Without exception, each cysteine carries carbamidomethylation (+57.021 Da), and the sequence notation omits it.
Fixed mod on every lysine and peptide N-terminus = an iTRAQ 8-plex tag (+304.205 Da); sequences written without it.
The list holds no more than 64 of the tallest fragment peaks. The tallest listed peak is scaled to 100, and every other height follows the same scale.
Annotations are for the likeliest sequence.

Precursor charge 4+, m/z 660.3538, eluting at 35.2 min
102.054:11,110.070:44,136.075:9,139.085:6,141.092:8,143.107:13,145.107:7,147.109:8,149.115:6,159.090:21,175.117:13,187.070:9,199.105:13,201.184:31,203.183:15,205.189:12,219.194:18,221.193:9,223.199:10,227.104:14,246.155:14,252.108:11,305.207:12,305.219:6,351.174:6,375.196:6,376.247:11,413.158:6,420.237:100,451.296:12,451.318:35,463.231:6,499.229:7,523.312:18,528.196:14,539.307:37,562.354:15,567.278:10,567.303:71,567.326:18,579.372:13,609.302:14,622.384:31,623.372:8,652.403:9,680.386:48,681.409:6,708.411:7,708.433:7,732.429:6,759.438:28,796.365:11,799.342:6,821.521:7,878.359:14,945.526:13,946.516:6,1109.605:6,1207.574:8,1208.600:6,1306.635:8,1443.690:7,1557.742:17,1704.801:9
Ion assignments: y1 (451.32); y2 (579.37); y3 (708.41); b1 (420.24); b2 (567.30); b3 (680.39); b8 (1207.57); b9 (1306.64); b10 (1443.69); b11 (1557.74); b12 (1704.80); y2-NH3 (562.35); b4-H2O (759.44); a2 (539.31); int(EG) (187.07); int(HN) (252.11); int(VHN) (351.17); int(NFL) (375.20); imm E (102.05); imm H (110.07)
Candidate peptides:
1) DFLPEGEDVHNFLLEQK, probability 0.99
Elemental formula: C106[13C]14H184N28[15N]2O36; Precursor error: -1.5 ppm; Cleavages seen: 11 of 16; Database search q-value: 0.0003; Organism: Felis catus

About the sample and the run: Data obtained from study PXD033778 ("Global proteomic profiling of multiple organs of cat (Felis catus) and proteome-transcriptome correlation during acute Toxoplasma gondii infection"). The sample material stems from Felis catus. Conditions of this sample: time: 7 days post-infection. The digest was prepared with trypsin. Spectra were acquired on TripleTOF 5600.